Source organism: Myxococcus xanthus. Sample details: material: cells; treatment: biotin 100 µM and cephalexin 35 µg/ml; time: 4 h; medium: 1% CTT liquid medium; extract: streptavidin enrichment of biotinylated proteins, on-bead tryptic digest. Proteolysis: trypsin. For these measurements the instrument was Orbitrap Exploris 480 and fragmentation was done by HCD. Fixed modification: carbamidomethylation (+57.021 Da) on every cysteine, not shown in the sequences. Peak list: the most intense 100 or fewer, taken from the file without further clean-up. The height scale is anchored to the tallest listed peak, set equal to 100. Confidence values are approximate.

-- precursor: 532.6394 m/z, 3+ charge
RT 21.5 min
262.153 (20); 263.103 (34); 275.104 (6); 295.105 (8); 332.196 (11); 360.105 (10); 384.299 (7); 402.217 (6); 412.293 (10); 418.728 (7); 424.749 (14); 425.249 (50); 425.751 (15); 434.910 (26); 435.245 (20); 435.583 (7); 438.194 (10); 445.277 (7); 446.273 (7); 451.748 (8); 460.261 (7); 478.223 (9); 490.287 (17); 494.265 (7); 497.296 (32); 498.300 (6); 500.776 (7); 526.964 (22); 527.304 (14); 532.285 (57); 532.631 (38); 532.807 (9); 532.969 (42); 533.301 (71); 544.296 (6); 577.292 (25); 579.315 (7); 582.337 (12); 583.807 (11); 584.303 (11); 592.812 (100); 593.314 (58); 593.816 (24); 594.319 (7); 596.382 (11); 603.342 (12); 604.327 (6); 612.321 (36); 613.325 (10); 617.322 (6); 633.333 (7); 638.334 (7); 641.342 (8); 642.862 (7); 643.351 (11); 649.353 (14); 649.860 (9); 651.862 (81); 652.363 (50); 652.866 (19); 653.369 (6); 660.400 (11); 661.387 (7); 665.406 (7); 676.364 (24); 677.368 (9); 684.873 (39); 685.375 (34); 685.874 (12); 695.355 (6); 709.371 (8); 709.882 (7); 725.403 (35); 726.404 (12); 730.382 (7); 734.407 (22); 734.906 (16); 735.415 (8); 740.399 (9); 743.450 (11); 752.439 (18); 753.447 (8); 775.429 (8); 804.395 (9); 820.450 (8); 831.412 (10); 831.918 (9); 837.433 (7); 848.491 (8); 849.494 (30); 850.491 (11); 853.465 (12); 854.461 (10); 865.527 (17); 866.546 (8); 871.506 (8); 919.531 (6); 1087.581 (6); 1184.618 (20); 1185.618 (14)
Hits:
1. KVALPSFQLDGHRK (99%)
Modified residues: none
Molecular formula: C72H118N22O19
Calculated mass: 1594.8944 Da
Mass error: +1.3 ppm
Share of listed intensity explained: 39%
Bond coverage: 10 of 13
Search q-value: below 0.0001
Observed mass: 1594.896 Da
Stretches of unproven order: G11-K14
Fragment ions: y4 = 497.296, y5 = 612.321, y6 = 725.403, y7 = 853.465, y8 2+ = 500.776, y9 = 1087.581, y9 2+ = 544.296, y10 = 1184.618, y10 2+ = 592.812, y11 2+ = 649.353, y12 2+ = 684.873, y13 2+ = 734.407, b4 = 412.293, b6 = 596.382, b7 = 743.450, b8 = 871.506, y7-NH3 2+ = 418.728, y10-H2O 2+ = 583.807, y12-NH3 2+ = 676.364, a4 = 384.299, parent-NH3 3+ = 526.964, y4 13C = 498.300, y10-H2O 2+ 13C = 584.303, y10 2+ 13C = 593.314, y10 2+ 13C2 = 593.816, y10 2+ 13C3 = 594.319, y5 13C = 613.325, y11 2+ 13C = 649.860, y12 2+ 13C = 685.375, y12 2+ 13C2 = 685.874, y6 13C = 726.404, y13 2+ 13C = 734.906, y7 13C = 854.461, y10 13C = 1185.618